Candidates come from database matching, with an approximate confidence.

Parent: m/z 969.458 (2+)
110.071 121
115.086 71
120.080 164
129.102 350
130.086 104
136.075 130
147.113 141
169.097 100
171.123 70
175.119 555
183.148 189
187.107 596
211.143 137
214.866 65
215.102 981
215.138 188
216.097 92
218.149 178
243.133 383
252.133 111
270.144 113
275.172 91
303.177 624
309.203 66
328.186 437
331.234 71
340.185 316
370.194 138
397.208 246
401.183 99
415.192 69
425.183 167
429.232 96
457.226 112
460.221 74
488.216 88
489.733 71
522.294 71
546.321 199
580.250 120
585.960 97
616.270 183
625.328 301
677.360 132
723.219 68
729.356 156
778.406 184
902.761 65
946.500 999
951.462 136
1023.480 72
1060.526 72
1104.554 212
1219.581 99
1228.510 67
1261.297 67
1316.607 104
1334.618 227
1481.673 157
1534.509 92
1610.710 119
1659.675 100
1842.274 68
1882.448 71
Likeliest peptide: DVLEFDDGTPATMSQIAK
How sure: very high
Modified residues: none; Calculated monoisotopic mass: 1936.9088 Da; Matched intensity: 60%; Species: Homo sapiens; Order taken from the database: D1-V2, G8-T9, P10-A11, S14-Q15
Peaks accounted for:
| m/z | ion |
|---|---|
| 147.113 | y1 |
| 218.149 | y2 |
| 331.234 | y3 |
| 546.321 | y5 |
| 677.360 | y6 |
| 778.406 | y7 |
| 946.500 | y9 |
| 1104.554 | y11 |
| 1219.581 | y12 |
| 1334.618 | y13 |
| 1481.673 | y14 |
| 1610.710 | y15 |
| 215.102 | b2 |
| 328.186 | b3 |
| 457.226 | b4 |
| 129.102 | y1-H2O |
| 130.086 | y1-NH3 |
| 1316.607 | y13-H2O |
| 187.107 | a2 |
| 429.232 | a4 |
| 169.097 | internal PA |
| 215.138 | internal LE-CO |
| 216.097 | internal SQ |
| 243.133 | internal LE |
| 252.133 | internal TPA-H2O |
| 270.144 | internal TPA |
| 401.183 | internal PATM |
| 460.221 | internal MSQI |
| 488.216 | internal PATMS |
| 616.270 | internal PATMSQ |
| 120.080 | Imm-F |

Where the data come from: Material from Homo sapiens was analysed. Recorded for this sample: clinical group: histologically normal; time: adult; material: rectum; extract: basic reversed-phase peptide fractionation; method: basic reversed-phase fractionation, LTQ Orbitrap Elite; fraction: 03. The peptide ions were fragmented by HCD.